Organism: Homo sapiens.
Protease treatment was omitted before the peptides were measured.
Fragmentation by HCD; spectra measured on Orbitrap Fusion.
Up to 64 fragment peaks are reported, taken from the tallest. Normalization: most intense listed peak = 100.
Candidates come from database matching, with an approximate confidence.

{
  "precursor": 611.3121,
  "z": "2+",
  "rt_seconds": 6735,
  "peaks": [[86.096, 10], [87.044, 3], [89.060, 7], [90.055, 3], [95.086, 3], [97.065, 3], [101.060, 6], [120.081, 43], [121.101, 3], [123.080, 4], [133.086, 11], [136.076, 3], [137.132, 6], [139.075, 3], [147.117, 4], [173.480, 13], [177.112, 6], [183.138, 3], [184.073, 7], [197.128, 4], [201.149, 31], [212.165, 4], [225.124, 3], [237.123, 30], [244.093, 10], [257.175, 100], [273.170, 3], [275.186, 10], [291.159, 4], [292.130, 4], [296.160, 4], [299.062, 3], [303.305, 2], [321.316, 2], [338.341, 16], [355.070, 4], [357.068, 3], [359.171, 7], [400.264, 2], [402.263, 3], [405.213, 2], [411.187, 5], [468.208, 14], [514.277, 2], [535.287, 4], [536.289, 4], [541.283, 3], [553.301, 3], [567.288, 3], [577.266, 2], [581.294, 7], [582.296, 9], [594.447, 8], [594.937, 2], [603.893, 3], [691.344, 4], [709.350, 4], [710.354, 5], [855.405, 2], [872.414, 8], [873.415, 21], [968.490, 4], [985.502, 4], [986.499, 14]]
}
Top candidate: [-17.0265]-QLADGLQYIFA
P(correct): 99%
Monoisotopic mass: 1220.6077 Da; Error: +1.6 ppm; Explained intensity: 31%; Bond coverage: 9 of 10; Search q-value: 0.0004; Protein: Pre-mRNA-processing-splicing factor 8 (PRPF8, Q6P2Q9); Location: 573-583; Precursor neutral mass: 1220.610 Da
Explained peaks:
86.096 → L/I immonium
90.055 → y1
120.081 → F immonium
136.076 → Y immonium
197.128 → a2
225.124 → b2
237.123 → y2
244.093 → ADG internal
296.160 → b3
405.213 → LQY internal
411.187 → b4
468.208 → b5
553.301 → a6
581.294 → b6
691.344 → b7-H2O
709.350 → b7
872.414 → b8
985.502 → b9